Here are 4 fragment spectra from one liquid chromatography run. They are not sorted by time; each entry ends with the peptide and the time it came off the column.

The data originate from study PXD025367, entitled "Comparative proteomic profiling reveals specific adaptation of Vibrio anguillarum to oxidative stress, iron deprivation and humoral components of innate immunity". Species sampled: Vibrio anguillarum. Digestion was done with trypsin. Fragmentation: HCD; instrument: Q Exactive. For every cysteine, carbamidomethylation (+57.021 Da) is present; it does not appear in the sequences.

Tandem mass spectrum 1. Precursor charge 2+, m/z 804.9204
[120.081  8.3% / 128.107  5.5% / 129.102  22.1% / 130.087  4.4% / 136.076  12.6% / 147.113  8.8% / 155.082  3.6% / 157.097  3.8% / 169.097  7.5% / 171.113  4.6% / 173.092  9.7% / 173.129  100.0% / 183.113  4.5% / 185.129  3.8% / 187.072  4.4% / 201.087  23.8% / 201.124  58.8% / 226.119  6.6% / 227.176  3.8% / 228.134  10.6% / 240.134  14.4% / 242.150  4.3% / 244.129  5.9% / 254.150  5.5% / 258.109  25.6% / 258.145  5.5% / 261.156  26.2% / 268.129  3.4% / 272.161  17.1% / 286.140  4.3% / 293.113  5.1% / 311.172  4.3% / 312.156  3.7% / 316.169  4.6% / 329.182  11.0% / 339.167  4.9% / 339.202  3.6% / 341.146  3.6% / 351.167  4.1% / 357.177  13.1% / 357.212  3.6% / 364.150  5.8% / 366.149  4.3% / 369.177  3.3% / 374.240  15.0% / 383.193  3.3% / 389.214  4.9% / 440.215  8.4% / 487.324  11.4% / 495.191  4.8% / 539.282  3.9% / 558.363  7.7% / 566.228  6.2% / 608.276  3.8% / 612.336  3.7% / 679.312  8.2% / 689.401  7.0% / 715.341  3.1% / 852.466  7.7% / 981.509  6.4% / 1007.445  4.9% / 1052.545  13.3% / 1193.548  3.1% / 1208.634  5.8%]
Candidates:
1. TVAEGVAEYMALINK: 99%
Ion assignments:
[120.081  8.3% [?] / 128.107  5.5% [?] / 129.102  22.1% [y1-H2O] / 130.087  4.4% [y1-NH3] / 136.076  12.6% [Y immonium] / 147.113  8.8% [y1] / 155.082  3.6% [?] / 157.097  3.8% [int. GV] / 169.097  7.5% [?] / 171.113  4.6% [int. VA] / 173.092  9.7% [int. AE-CO] / 173.129  100.0% [a2] / 183.113  4.5% [b2-H2O] / 185.129  3.8% [int. AL] / 187.072  4.4% [int. EG] / 201.087  23.8% [int. AE] / 201.124  58.8% [b2] / 226.119  6.6% [?] / 227.176  3.8% [int. LI] / 228.134  10.6% [int. IN] / 240.134  14.4% [?] / 242.150  4.3% [?] / 244.129  5.9% [y2-NH3] / 254.150  5.5% [b3-H2O] / 258.109  25.6% [int. AEG] / 258.145  5.5% [?] / 261.156  26.2% [y2] / 268.129  3.4% [int. EGV-H2O] / 272.161  17.1% [b3] / 286.140  4.3% [int. EGV] / 293.113  5.1% [int. EY] / 311.172  4.3% [?] / 312.156  3.7% [?] / 316.169  4.6% [int. MAL] / 329.182  11.0% [?] / 339.167  4.9% [?] / 339.202  3.6% [?] / 341.146  3.6% [?] / 351.167  4.1% [?] / 357.177  13.1% [int. VAEG] / 357.212  3.6% [y3-NH3] / 364.150  5.8% [int. AEY] / 366.149  4.3% [int. YMA] / 369.177  3.3% [?] / 374.240  15.0% [y3] / 383.193  3.3% [b4-H2O] / 389.214  4.9% [?] / 440.215  8.4% [b5-H2O] / 487.324  11.4% [y4] / 495.191  4.8% [int. AEYM] / 539.282  3.9% [b6-H2O] / 558.363  7.7% [y5] / 566.228  6.2% [?] / 608.276  3.8% [?] / 612.336  3.7% [?] / 679.312  8.2% [?] / 689.401  7.0% [y6] / 715.341  3.1% [?] / 852.466  7.7% [y7] / 981.509  6.4% [y8] / 1007.445  4.9% [?] / 1052.545  13.3% [y9] / 1193.548  3.1% [?] / 1208.634  5.8% [y11]]
tR = 43.0 min

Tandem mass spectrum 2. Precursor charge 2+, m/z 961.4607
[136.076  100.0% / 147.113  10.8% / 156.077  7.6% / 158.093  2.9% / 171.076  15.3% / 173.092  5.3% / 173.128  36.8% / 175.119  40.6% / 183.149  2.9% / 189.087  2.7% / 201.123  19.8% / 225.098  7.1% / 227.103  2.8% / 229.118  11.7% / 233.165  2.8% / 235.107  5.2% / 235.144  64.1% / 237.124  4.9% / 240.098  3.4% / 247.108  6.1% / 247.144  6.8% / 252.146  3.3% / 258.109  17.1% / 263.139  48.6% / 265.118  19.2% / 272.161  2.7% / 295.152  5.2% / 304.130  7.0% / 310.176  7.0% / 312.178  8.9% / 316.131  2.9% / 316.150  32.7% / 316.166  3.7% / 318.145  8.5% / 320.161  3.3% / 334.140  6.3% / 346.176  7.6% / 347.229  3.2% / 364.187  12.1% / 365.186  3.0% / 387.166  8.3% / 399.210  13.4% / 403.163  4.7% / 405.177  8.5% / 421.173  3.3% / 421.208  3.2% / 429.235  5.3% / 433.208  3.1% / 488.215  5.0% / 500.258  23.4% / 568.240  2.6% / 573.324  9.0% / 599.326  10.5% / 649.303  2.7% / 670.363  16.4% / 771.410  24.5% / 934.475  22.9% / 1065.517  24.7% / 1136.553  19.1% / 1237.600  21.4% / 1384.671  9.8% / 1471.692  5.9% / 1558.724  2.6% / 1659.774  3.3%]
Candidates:
1. VYTSSFTAMYTAVTSHR: 99%
Ion assignments:
[136.076  100.0% [Y immonium] / 147.113  10.8% [?] / 156.077  7.6% [?] / 158.093  2.9% [y1-NH3] / 171.076  15.3% [int. TS-H2O] / 173.092  5.3% [int. TA] / 173.128  36.8% [int. VT-CO] / 175.119  40.6% [y1] / 183.149  2.9% [?] / 189.087  2.7% [int. TS] / 201.123  19.8% [int. VT] / 225.098  7.1% [int. SH] / 227.103  2.8% [?] / 229.118  11.7% [?] / 233.165  2.8% [?] / 235.107  5.2% [int. SF] / 235.144  64.1% [a2] / 237.124  4.9% [int. YT-CO] / 240.098  3.4% [?] / 247.108  6.1% [int. YT-H2O] / 247.144  6.8% [?] / 252.146  3.3% [?] / 258.109  17.1% [?] / 263.139  48.6% [b2] / 265.118  19.2% [int. YT] / 272.161  2.7% [int. TAV] / 295.152  5.2% [y2-NH3] / 304.130  7.0% [int. TAM] / 310.176  7.0% [?] / 312.178  8.9% [y2] / 316.131  2.9% [?] / 316.150  32.7% [?] / 316.166  3.7% [?] / 318.145  8.5% [?] / 320.161  3.3% [int. FTA] / 334.140  6.3% [?] / 346.176  7.6% [b3-H2O] / 347.229  3.2% [?] / 364.187  12.1% [b3] / 365.186  3.0% [?] / 387.166  8.3% [?] / 399.210  13.4% [y3] / 403.163  4.7% [?] / 405.177  8.5% [?] / 421.173  3.3% [?] / 421.208  3.2% [?] / 429.235  5.3% [?] / 433.208  3.1% [b4-H2O] / 488.215  5.0% [?] / 500.258  23.4% [y4] / 568.240  2.6% [?] / 573.324  9.0% [?] / 599.326  10.5% [y5] / 649.303  2.7% [?] / 670.363  16.4% [y6] / 771.410  24.5% [y7] / 934.475  22.9% [y8] / 1065.517  24.7% [y9] / 1136.553  19.1% [y10] / 1237.600  21.4% [y11] / 1384.671  9.8% [y12] / 1471.692  5.9% [y13] / 1558.724  2.6% [y14] / 1659.774  3.3% [y15]]
tR = 30.7 min

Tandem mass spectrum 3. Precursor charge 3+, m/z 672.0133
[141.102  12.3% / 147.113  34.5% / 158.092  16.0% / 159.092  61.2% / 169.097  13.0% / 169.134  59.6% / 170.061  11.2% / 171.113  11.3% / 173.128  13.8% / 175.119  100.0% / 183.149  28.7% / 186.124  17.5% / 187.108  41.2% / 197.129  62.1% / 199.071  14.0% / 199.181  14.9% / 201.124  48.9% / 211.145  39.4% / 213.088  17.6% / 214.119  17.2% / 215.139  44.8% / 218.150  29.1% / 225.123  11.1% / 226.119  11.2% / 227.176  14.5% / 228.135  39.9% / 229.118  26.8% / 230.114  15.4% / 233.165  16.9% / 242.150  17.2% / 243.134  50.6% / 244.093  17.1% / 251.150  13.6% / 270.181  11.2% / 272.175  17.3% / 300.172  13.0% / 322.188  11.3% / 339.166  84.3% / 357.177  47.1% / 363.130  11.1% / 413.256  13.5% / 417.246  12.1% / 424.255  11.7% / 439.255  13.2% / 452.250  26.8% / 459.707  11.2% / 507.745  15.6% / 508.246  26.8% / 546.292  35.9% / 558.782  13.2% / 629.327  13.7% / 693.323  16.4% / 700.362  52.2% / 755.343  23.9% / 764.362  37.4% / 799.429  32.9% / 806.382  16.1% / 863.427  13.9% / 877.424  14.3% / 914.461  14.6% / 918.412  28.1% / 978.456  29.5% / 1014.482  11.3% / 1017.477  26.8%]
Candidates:
1. ELNIQDPLLDVAM[Oxidation]ELER: 99%
Ion assignments:
[141.102  12.3% [?] / 147.113  34.5% [?] / 158.092  16.0% [y1-NH3] / 159.092  61.2% [?] / 169.097  13.0% [?] / 169.134  59.6% [?] / 170.061  11.2% [?] / 171.113  11.3% [?] / 173.128  13.8% [?] / 175.119  100.0% [y1] / 183.149  28.7% [?] / 186.124  17.5% [?] / 187.108  41.2% [?] / 197.129  62.1% [?] / 199.071  14.0% [?] / 199.181  14.9% [?] / 201.124  48.9% [?] / 211.145  39.4% [?] / 213.088  17.6% [?] / 214.119  17.2% [?] / 215.139  44.8% [a2] / 218.150  29.1% [?] / 225.123  11.1% [b2-H2O] / 226.119  11.2% [?] / 227.176  14.5% [?] / 228.135  39.9% [?] / 229.118  26.8% [?] / 230.114  15.4% [?] / 233.165  16.9% [?] / 242.150  17.2% [?] / 243.134  50.6% [b2] / 244.093  17.1% [?] / 251.150  13.6% [?] / 270.181  11.2% [?] / 272.175  17.3% [?] / 300.172  13.0% [?] / 322.188  11.3% [?] / 339.166  84.3% [b3-H2O] / 357.177  47.1% [b3] / 363.130  11.1% [?] / 413.256  13.5% [?] / 417.246  12.1% [y3] / 424.255  11.7% [?] / 439.255  13.2% [int. DPLL] / 452.250  26.8% [b4-H2O] / 459.707  11.2% [?] / 507.745  15.6% [?] / 508.246  26.8% [?] / 546.292  35.9% [y4] / 558.782  13.2% [?] / 629.327  13.7% [y5-CH4SO] / 693.323  16.4% [y5] / 700.362  52.2% [y6-CH4SO] / 755.343  23.9% [?] / 764.362  37.4% [y6] / 799.429  32.9% [y7-CH4SO] / 806.382  16.1% [?] / 863.427  13.9% [y7] / 877.424  14.3% [?] / 914.461  14.6% [y8-CH4SO] / 918.412  28.1% [?] / 978.456  29.5% [y8] / 1014.482  11.3% [?] / 1017.477  26.8% [?]]
tR = 60.1 min

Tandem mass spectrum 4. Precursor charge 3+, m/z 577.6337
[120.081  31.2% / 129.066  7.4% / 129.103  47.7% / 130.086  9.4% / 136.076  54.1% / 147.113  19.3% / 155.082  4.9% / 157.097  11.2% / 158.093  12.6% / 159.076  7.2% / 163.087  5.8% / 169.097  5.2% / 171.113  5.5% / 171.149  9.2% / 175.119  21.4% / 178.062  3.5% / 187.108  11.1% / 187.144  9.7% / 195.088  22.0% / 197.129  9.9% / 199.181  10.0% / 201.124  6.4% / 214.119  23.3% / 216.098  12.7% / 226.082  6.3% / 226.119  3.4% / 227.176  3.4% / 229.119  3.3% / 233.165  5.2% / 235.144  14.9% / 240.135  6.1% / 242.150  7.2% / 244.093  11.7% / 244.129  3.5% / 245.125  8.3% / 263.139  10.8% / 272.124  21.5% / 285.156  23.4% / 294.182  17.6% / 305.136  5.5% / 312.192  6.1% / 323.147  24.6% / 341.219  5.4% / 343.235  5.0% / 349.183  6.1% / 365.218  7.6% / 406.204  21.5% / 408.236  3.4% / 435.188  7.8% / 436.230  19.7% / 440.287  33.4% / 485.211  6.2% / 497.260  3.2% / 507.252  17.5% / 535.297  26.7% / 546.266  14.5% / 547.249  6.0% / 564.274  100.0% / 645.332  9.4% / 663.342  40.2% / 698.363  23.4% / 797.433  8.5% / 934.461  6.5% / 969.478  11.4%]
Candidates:
1. GHQLVYVGDVVGTGSSR: 99%
Ion assignments:
[120.081  31.2% [?] / 129.066  7.4% [?] / 129.103  47.7% [int. VG-CO] / 130.086  9.4% [?] / 136.076  54.1% [Y immonium] / 147.113  19.3% [?] / 155.082  4.9% [?] / 157.097  11.2% [int. VG] / 158.093  12.6% [y1-NH3] / 159.076  7.2% [int. GT] / 163.087  5.8% [?] / 169.097  5.2% [?] / 171.113  5.5% [?] / 171.149  9.2% [?] / 175.119  21.4% [y1] / 178.062  3.5% [?] / 187.108  11.1% [?] / 187.144  9.7% [?] / 195.088  22.0% [b2] / 197.129  9.9% [?] / 199.181  10.0% [?] / 201.124  6.4% [?] / 214.119  23.3% [?] / 216.098  12.7% [int. GTG] / 226.082  6.3% [?] / 226.119  3.4% [?] / 227.176  3.4% [?] / 229.119  3.3% [?] / 233.165  5.2% [?] / 235.144  14.9% [int. VY-CO] / 240.135  6.1% [?] / 242.150  7.2% [int. QL] / 244.093  11.7% [?] / 244.129  3.5% [?] / 245.125  8.3% [y2-NH3] / 263.139  10.8% [int. VY] / 272.124  21.5% [int. VGD] / 285.156  23.4% [?] / 294.182  17.6% [?] / 305.136  5.5% [b3-H2O] / 312.192  6.1% [?] / 323.147  24.6% [b3] / 341.219  5.4% [int. QLV] / 343.235  5.0% [?] / 349.183  6.1% [y3] / 365.218  7.6% [?] / 406.204  21.5% [y4] / 408.236  3.4% [a4] / 435.188  7.8% [int. YVGD] / 436.230  19.7% [b4] / 440.287  33.4% [?] / 485.211  6.2% [?] / 497.260  3.2% [?] / 507.252  17.5% [y5] / 535.297  26.7% [b5] / 546.266  14.5% [y6-H2O] / 547.249  6.0% [y6-NH3] / 564.274  100.0% [y6] / 645.332  9.4% [y7-H2O] / 663.342  40.2% [y7] / 698.363  23.4% [b6] / 797.433  8.5% [b7] / 934.461  6.5% [y10] / 969.478  11.4% [b9]]
tR = 19.4 min